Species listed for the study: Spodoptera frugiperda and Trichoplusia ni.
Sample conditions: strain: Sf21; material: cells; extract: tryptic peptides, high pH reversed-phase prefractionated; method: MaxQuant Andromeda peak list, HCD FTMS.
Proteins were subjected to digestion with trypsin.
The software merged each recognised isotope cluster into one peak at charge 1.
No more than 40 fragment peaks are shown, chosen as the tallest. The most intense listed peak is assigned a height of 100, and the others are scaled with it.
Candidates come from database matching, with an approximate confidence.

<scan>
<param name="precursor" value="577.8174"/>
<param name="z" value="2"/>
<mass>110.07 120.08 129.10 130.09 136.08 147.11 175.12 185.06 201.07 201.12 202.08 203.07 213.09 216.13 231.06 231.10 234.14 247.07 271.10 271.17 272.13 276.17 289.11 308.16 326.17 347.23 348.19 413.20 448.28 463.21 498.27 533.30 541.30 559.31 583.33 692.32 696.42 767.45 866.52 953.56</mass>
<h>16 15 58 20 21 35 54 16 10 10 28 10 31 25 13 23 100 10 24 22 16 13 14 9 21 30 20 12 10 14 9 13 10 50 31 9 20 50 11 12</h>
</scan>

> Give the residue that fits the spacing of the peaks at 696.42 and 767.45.
Between the peaks lies a gap of 71.03, matching alanine (A), for which the residue mass is 71.04.

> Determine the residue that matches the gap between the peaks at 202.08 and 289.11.
The gap comes to 87.03. The residue that fits is serine (S), residue mass 87.03.

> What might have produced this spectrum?
1) SNSVALGHLTR | 99%

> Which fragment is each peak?
y1+ 175.12 | y2+ 276.17 | y5+ 583.33 | y6+ 696.42 | y7+ 767.45 | y8+ 866.52 | y9+ 953.56 | b2+ 202.08 | b3+ 289.11 | b2-NH3+ 185.06 | b3-H2O+ 271.10 | immonium H 110.07

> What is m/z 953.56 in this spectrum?
The peak at m/z 953.56 belongs to y9+, i.e. the last 9 residues (SVALGHLTR), charge 1+.